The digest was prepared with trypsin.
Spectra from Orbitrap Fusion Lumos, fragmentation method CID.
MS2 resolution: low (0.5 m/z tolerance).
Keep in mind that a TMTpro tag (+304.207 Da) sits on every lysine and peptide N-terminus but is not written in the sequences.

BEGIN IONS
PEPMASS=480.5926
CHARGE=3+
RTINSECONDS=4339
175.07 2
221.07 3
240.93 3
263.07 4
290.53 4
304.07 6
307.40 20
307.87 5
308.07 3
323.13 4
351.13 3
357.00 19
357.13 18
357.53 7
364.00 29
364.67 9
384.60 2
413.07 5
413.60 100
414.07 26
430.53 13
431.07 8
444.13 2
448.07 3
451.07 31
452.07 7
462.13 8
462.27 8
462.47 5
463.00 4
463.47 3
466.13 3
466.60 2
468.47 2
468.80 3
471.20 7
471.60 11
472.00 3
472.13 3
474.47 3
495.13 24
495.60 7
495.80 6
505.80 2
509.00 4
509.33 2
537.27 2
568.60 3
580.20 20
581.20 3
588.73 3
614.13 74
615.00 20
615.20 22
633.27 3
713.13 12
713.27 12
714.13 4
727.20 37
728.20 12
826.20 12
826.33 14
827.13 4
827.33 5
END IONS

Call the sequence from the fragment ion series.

Since the precursor at m/z 480.5926 has charge 3+, its neutral mass is 1438.756 Da.

y ladder from the C-terminus, baseline water + proton = 19.018:
y1 175.07: +156.05 = R
y2 304.07: +129.00 = E
y3 451.07: +147.00 = F
y4 614.13: +163.06 = Y
y5 713.13: +99.00 = V
Subtract the last y ion from the whole peptide (MH+): 726.63 = unidentified residues

For the b series, read from the N-terminus and start from a proton (1.007):
b(n) 580.20: +579.19 = a gap, perhaps F + Q, or M(+15.99) + Q, after taking off the terminal +304.21
b(n) 727.20: +147.00 = F
b(n) 826.33: +99.13 = V

Sequence with mass gaps: [579.19]FVYFER.

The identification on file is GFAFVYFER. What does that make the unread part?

The gap of 579.19 is (tmtpro)-GFA, calculated 579.334.
The peptide's calculated mass is 1438.757 Da.

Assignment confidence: 99%
What each peak is: 413.60 [b5^2]; 614.13 [y4]; 727.20 [b4]; 451.07 [y3]; 364.00 [b4^2]; 495.13 [b6^2]; 615.00 [y4 M+1]; 307.40 [y4^2]; 580.20 [b3]; 357.00 [y5^2]; 826.33 [b5]; 430.53 [y6^2]; 713.13 [y5]; 728.20 [b4 M+1]; 452.07 [y3 M+1]; 304.07 [y2]; 581.20 [b3 M+1]; 466.13 [y7^2]; 175.07 [y1]